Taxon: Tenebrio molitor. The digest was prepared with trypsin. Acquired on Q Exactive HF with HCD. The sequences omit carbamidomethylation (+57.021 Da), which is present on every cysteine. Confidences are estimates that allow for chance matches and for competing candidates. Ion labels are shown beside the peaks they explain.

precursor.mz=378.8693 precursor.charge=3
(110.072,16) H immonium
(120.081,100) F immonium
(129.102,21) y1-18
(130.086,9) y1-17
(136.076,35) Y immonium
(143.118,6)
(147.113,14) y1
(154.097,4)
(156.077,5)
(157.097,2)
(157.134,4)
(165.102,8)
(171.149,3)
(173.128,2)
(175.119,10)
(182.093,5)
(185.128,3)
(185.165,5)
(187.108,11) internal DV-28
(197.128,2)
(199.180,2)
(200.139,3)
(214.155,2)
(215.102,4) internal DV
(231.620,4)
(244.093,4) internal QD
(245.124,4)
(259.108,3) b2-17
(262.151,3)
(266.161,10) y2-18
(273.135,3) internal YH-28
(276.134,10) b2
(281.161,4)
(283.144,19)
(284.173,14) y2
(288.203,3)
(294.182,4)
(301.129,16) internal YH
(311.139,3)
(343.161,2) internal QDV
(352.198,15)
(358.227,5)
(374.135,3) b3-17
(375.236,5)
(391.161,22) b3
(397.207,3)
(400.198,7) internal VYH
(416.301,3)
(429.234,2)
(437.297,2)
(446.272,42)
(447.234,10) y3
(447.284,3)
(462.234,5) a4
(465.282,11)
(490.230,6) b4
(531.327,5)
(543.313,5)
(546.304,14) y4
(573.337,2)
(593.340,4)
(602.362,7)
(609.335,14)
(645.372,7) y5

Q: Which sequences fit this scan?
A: FQDVVVYHK
Confidence in the match: 99%
Other candidates: n/a

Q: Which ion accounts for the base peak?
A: The m/z 120.081 peak is F immonium, meaning the immonium ion of phenylalanine.

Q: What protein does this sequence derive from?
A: Uncharacterized protein (GEV33_011200, A0A8J6HC23), residues 1409 to 1417.